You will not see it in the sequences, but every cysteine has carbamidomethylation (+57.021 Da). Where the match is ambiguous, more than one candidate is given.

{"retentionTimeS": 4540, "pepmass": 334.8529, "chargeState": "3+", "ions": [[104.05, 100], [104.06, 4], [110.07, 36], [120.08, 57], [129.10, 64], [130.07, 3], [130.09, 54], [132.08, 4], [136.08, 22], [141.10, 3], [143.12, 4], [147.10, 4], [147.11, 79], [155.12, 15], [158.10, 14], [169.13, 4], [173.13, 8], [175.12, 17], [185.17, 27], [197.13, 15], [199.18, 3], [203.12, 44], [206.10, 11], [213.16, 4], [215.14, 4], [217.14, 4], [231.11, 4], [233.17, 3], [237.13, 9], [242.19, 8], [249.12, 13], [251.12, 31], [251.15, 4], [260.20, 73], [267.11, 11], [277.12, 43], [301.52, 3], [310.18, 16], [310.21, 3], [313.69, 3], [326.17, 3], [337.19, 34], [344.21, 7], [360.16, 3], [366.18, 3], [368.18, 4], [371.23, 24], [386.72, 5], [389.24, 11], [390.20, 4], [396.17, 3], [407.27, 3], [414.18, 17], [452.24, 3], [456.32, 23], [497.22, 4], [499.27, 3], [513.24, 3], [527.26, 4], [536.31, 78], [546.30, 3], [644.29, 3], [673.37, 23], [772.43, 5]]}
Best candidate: VMVHEFIK (99%)
Chemical formula: C47H75N11O11S | Calculated mass: 1001.5368 Da | Precursor mass error: +0.0 ppm | Intensity explained: 72% | Bonds covered: 7 of 7 | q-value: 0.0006 | Protein's organism: Bos taurus | Measured neutral mass: 1001.537 Da
Peak assignments: immonium M (104.05) | immonium H (110.07) | immonium F (120.08) | y1-H2O+ (129.10) | y1-NH3+ (130.09) | y1+ (147.11) | a2+ (203.12) | b2+ (231.11) | internal VH (237.13) | y2-H2O+ (242.19) | internal EF-CO (249.12) | y2+ (260.20) | internal HE (267.11) | internal EF (277.12) | y5++ (337.19) | internal VHE (366.18) | internal MVH (368.18) | y6++ (386.72) | internal EFI (390.20) | internal HEF-H2O (396.17) | y3+ (407.27) | internal HEF (414.18) | y7++ (452.24) | internal MVHE (497.22) | internal VHEF (513.24) | internal HEFI (527.26) | y4+ (536.31) | y5+ (673.37) | y6+ (772.43)

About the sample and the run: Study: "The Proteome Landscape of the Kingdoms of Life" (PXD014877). Recorded for this sample: organism: Gallus gallus; fraction: high-pH fraction 7. Protease for the digest: trypsin. MS/MS on Q Exactive, fragmentation by HCD.